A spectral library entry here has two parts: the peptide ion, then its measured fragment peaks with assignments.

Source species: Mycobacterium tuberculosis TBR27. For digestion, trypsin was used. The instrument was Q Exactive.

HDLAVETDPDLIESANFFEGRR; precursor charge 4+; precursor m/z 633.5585
143.118 7
159.113 10
167.081 4
171.077 4
175.119 26 y1
183.113 5
185.092 16 internal DP-CO
195.076 16
199.071 6 internal TD-H2O
199.181 7 internal LI-CO
201.123 19 internal DL-CO
213.087 61 internal DP
215.139 6 internal IE-CO
217.082 14 internal TD
227.175 4 internal LI
229.118 21 internal DL
243.134 7 internal IE
244.093 4
253.093 39 b2
300.155 7 internal DLA
310.103 5
312.153 4
326.171 27 internal PDL
328.114 11 internal DPD
342.148 5
343.161 4
348.166 20 b3-H2O
366.177 27 b3
370.205 4
371.215 5 y3-NH3
374.686 5 b7-H2O(2+)
379.214 8
388.241 13 y3
393.250 6
399.169 5
409.220 5 a4
411.263 4
423.198 5
428.748 4
432.197 4 b8-H2O(2+)
437.214 74 b4
488.320 18
498.755 5 y8(2+)
500.255 5 y4-NH3
508.292 16 a5
514.299 5
536.283 73 b5
542.270 38 y9(2+)
550.946 11 y14(3+)
551.280 15 y14(3+) M+1
564.775 4
585.338 4
597.787 10 y10-H2O(2+)
599.824 6
600.298 6
603.346 26
606.791 69 y10(2+)
635.815 6
637.328 5 a6
647.325 9
653.375 6
663.333 61 y11(2+)
665.325 34 b6
686.385 8
692.355 6
702.415 52
719.875 70 y12(2+)
739.412 4
748.362 9 b7-H2O
757.420 28
768.395 6
768.878 5 y13-NH3(2+)
777.388 43 y13(2+)
794.395 4 y6-NH3
799.357 4
801.484 9
816.909 6 y14-H2O(2+)
817.408 12 y14-NH3(2+)
825.915 100 y14(2+)
839.439 5
856.490 12
863.387 8 b8-H2O
881.399 23 b8
883.420 9
883.933 6
908.437 5 y7-NH3
909.428 4 y7-NH3 M+1
915.525 16
933.954 5 y16(2+)
940.484 7
979.473 4 y8-NH3
985.534 6
1027.545 5
1044.568 10
1066.504 8 y9-NH3
1093.479 7 b10
1099.580 5
1128.542 6
1195.545 8 y10-NH3
1199.580 6
How sure: 99%

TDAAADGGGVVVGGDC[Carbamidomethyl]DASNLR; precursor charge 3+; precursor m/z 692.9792
129.066 4
129.102 4 internal GV-CO
133.043 7 C(cam) immonium
133.061 4
143.081 5 internal AA
157.097 6 internal GV
157.133 4
169.097 3
171.076 6
171.149 11 internal VV-CO
173.056 3 internal DG
175.119 18 y1
185.055 4
187.071 4 internal DA
189.087 8 a2
199.144 5 internal VV
214.118 7 internal AAA
217.082 31 b2
230.077 8 internal DGG
243.146 5
247.103 5
256.166 3 internal GVV
258.108 5 internal DAA
270.108 3 b3-H2O
271.139 6 internal GGGV
276.065 9 internal DC[Carbamidomethyl]
287.099 6 internal DGGG
288.119 28 b3
288.203 12 y2
300.083 3
313.150 4
313.187 3 internal GGVV
329.144 12 internal DAAA
330.142 3 internal DAAA M+1
340.160 3
341.145 6 b4-H2O
342.213 3
347.101 3 internal C[Carbamidomethyl]DA
358.172 4
359.155 12 b4
370.209 6
385.171 3
386.167 9
402.245 14 y3
408.179 4
412.177 7
418.189 9 y7(2+)
428.214 3
430.193 9 b5
439.191 3
448.209 3
457.201 3
458.212 3
485.237 6
487.213 3
489.277 37 y4
505.135 4
511.251 4
527.210 3 b6-H2O
528.235 5
532.726 4 y10(2+)
533.228 4 y10(2+) M+1
545.219 7 b6
556.267 3
560.314 64 y5
571.284 3
582.263 7 y11(2+)
584.229 3 b7-H2O
599.279 6
602.237 3 b7
604.205 3
641.252 4 b8-H2O
657.326 3 y6-H2O
659.266 3 b8
675.341 38 y6
680.265 4
698.263 17
716.283 26 b9
744.314 3
769.348 3
770.342 3
779.330 4
787.354 7 a10
797.338 18 b10-H2O
815.352 32 b10
818.347 4 y7-NH3
835.371 40 y7
895.405 5 y19(2+)
896.414 14 b11-H2O
903.465 3
914.420 13 b11
950.394 13 y8
1007.421 33 y9
1046.426 5 y10-H2O
1047.414 7 y10-NH3
1064.441 100 y10
1146.491 3 y11-NH3
1163.508 33 y11
1262.590 7
1263.574 8
How sure: 99%